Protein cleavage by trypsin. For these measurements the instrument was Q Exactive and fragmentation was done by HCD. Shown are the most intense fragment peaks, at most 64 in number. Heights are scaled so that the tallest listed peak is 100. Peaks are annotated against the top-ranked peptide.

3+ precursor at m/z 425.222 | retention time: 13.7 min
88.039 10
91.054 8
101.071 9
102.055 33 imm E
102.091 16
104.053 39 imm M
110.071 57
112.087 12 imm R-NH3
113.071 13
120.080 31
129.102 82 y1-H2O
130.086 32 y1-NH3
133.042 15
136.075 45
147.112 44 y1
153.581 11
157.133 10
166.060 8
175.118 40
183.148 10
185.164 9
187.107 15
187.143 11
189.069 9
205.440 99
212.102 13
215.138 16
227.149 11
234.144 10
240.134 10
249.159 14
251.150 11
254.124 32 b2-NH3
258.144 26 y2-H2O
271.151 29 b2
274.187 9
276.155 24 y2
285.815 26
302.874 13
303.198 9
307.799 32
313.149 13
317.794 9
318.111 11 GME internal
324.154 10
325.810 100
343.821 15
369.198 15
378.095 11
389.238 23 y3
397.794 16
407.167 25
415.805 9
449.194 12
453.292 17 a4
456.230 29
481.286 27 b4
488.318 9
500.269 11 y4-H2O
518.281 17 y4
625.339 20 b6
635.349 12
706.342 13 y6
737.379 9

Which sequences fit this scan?
NRPLSGMELEK (prob. 99%)

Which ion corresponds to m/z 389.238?
The identity of the m/z 389.238 peak is y3: the last 3 residues (LEK), charge 1+.